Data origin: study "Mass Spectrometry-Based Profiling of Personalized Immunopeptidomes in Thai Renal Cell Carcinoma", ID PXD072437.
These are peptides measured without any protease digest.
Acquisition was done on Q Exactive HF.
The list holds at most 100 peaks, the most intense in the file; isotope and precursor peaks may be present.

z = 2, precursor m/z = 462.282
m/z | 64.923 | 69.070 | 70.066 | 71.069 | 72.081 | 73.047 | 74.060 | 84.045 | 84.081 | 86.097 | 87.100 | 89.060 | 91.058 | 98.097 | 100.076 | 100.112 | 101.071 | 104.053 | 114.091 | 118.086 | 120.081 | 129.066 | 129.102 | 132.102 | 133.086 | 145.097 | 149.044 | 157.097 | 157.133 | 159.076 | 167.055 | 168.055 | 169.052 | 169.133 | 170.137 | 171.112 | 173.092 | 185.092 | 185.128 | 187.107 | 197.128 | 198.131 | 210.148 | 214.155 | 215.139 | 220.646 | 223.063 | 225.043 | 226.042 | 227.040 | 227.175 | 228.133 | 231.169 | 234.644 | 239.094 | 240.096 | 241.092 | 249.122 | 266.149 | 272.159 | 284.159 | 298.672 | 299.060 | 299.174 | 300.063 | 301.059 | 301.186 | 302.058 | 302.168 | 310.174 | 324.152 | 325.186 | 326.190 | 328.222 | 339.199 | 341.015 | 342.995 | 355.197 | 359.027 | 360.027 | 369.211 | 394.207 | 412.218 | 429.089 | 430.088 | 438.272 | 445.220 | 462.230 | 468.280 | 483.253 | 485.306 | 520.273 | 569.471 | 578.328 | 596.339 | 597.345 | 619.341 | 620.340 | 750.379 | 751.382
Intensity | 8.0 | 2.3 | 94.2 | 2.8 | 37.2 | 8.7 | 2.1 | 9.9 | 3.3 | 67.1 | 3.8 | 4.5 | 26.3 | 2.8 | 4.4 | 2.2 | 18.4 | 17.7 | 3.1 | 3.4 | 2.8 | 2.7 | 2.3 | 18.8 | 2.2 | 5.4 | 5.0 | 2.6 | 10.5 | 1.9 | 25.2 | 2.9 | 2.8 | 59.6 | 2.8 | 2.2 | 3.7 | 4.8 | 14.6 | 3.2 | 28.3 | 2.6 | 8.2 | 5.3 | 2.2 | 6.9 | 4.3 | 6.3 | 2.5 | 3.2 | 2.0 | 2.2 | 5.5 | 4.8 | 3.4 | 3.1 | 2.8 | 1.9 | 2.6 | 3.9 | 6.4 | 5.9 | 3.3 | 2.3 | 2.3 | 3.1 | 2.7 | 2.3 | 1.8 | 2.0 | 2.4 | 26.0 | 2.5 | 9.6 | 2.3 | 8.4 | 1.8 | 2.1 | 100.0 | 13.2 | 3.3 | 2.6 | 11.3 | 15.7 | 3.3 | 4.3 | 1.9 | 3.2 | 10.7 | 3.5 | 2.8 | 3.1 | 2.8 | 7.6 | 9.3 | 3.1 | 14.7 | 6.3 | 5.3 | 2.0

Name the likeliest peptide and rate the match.
IASPVQPVL, 99%

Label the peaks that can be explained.
70.066	Imm-P
86.097	Imm-L/I
72.081	Imm-V
325.186	internal PVQ
132.102	y1
101.071	Imm-Q
185.128	b2
412.218	internal SPVQ
468.280	b5
157.133	a2
84.045	Imm-Q-NH3
328.222	y3
596.339	b6
578.328	b6-H2O
284.159	internal SPV
231.169	y2
438.272	y4-H2O
272.159	b3
87.100	Imm-L/I isotope
369.211	b4
597.345	b6 isotope
114.091	y1-H2O
71.069	Imm-P isotope
266.149	internal SPV-H2O
326.190	internal PVQ isotope
355.197	internal ASPV

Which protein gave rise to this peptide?
Protein NPAT (NPAT, Q14207), residues 934 to 942.

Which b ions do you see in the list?
b2, b3, b4, b5 and b6.